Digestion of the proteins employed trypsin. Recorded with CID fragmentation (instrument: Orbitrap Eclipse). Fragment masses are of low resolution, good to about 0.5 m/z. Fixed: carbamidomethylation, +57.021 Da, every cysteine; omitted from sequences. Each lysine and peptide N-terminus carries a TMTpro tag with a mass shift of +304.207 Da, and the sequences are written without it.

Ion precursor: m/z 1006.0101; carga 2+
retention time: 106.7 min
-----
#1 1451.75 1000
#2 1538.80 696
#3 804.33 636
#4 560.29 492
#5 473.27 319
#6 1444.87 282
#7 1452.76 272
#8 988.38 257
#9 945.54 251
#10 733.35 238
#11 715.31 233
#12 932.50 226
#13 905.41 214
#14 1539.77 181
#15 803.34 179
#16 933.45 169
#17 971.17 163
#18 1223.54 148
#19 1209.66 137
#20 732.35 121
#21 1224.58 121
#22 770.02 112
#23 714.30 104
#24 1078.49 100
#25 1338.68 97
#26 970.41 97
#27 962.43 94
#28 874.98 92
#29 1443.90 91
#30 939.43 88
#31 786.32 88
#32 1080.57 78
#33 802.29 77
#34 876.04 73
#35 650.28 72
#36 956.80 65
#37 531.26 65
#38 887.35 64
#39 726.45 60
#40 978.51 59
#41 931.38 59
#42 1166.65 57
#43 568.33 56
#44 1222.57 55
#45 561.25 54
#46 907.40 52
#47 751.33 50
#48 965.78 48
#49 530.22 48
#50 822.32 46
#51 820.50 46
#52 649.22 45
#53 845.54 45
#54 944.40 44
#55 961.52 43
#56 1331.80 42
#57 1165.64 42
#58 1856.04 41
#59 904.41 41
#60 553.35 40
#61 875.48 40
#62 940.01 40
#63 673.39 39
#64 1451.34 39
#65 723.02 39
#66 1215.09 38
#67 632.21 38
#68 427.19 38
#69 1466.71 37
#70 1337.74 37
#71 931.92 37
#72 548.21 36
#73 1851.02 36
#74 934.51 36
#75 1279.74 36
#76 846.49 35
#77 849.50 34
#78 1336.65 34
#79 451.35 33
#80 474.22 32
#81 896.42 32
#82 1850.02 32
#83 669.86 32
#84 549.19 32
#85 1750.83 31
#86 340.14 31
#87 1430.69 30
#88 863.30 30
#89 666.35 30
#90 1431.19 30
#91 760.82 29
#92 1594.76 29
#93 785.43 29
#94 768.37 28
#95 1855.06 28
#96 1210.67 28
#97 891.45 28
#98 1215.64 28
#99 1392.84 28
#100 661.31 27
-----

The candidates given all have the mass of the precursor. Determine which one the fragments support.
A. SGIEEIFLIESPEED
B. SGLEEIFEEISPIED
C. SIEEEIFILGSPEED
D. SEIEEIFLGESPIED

Choice B, SGLEEIFEEISPIED. Ion matches (b and y): 5 for A, 13 for B, 0 for C and 4 for D.

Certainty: confident, 99%
Peak identities: 473.27 (y4), 560.29 (y5), 931.38 (y8), 1078.49 (y9), 820.50 (b5), 1080.57 (b7), 1209.66 (b8), 1338.68 (b9), 1451.75 (b10), 1538.80 (b11), 905.41 (a6), 1850.02 (a14), 474.22 (y4 iso1), 561.25 (y5 iso1), 1210.67 (b8 iso1), 1452.76 (b10 iso1), 1539.77 (b11 iso1)